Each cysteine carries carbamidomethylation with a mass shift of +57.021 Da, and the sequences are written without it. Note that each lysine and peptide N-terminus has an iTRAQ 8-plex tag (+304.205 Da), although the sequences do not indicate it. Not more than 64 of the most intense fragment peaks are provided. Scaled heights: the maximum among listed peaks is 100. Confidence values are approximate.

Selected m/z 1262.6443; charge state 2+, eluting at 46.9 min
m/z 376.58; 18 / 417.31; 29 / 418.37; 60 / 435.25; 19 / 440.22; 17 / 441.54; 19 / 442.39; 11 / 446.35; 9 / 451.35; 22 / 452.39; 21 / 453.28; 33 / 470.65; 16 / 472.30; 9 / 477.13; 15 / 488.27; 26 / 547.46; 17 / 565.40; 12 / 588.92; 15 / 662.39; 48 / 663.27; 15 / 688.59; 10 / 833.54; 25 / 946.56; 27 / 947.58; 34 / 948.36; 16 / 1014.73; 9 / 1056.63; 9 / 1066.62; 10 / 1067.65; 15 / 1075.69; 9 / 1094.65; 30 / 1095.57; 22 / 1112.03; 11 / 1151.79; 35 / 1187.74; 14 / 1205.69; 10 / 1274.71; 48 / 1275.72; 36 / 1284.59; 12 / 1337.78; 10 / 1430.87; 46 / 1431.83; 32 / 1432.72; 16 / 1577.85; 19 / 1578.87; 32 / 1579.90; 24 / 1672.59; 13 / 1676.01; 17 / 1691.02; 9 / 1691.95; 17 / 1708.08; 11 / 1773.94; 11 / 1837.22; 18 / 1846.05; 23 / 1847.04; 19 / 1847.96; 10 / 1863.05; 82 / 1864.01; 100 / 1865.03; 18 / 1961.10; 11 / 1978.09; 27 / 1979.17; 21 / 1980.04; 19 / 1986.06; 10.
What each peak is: 417.31 [y3] | 418.37 [b1] | 488.27 [y4] | 547.46 [b2] | 662.39 [b3] | 663.27 [b3 13C] | 688.59 [y6] | 833.54 [b5] | 946.56 [y8] | 947.58 [b6] | 1056.63 [y9-H2O] | 1066.62 [a7] | 1094.65 [b7] | 1095.57 [b7 13C] | 1151.79 [b8] | 1187.74 [y10] | 1274.71 [y11] | 1275.72 [y11 13C] | 1337.78 [b10] | 1430.87 [y13] | 1431.83 [y13 13C] | 1577.85 [y14] | 1578.87 [b12] | 1579.90 [b12 13C] | 1691.95 [y15] | 1708.08 [b13] | 1846.05 [y17-NH3] | 1847.04 [y17-NH3 13C] | 1863.05 [y17] | 1864.01 [y17 13C] | 1961.10 [y18-NH3] | 1978.09 [y18] | 1979.17 [y18 13C]
Proposed peptide: IEDGNNFGVSIQEETVAELR, probability 99%
Mass error: -0.8 ppm
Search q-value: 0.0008
Neutral mass: 2523.274 Da

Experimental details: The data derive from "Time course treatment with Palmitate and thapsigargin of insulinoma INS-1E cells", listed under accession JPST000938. Sample species: Rattus rattus. The sample: material: INS-1E insulinoma cells; strain: INS-1E. Enzymatic digestion was performed using trypsin. Mass spectrometer LTQ Orbitrap Velos, fragmentation CID. Fragments were measured at unit resolution, so match them within 0.5 m/z.